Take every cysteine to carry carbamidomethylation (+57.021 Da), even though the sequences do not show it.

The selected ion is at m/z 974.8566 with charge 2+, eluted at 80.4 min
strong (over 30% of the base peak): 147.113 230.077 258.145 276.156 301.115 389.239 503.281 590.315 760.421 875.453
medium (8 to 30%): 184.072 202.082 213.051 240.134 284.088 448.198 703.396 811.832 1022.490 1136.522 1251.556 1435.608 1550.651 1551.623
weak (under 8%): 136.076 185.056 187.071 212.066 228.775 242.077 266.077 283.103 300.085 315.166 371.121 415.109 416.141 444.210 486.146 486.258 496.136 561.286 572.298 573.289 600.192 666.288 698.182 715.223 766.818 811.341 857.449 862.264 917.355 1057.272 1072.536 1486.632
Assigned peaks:
147.11 → y1
187.07 → internal DA
202.08 → a2
212.07 → b2-H2O
213.05 → b2-NH3
230.08 → b2
258.15 → y2-H2O
276.16 → y2
283.10 → b3-H2O
284.09 → b3-NH3
301.12 → b3
315.17 → internal LSN
389.24 → y3
416.14 → b4
444.21 → internal SNLE
486.26 → y4-NH3
503.28 → y4
572.30 → y5-H2O
573.29 → y5-NH3
590.32 → y5
600.19 → b6-H3PO4
703.40 → y6
715.22 → b7-H3PO4
760.42 → y7
811.34 → y15-H3PO4 2+
857.45 → y8-H2O
875.45 → y8
1022.49 → y9
1136.52 → y10
1251.56 → y11
1435.61 → y13-H3PO4
First choice: NDADS[Phospho]DDNM[Oxidation]DGLSNLEK (prob. 99%)
Modifications: phosphorylation on S5 and oxidation on M9 | Formula: C71H114N21O39PS | Calculated mass: 1947.7041 Da | Intensity explained: 79% | Cleavages seen: 14 of 16 | Measured neutral mass: 1947.699 Da | Stretches of unproven order: N1-D2, S5-D6

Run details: Sampled organism(s): Caenorhabditis elegans. Sample conditions: material: whole animals, neuronal proteins labelled by TurboID; genotype: pan-neuronal pkc-1(A160E) gain of function; pan-neuronal TurboID; time: young adult; extract: streptavidin-enriched proteins, phosphopeptides. Cleavage enzyme: trypsin. Instrument: Q Exactive HF; fragmentation: HCD.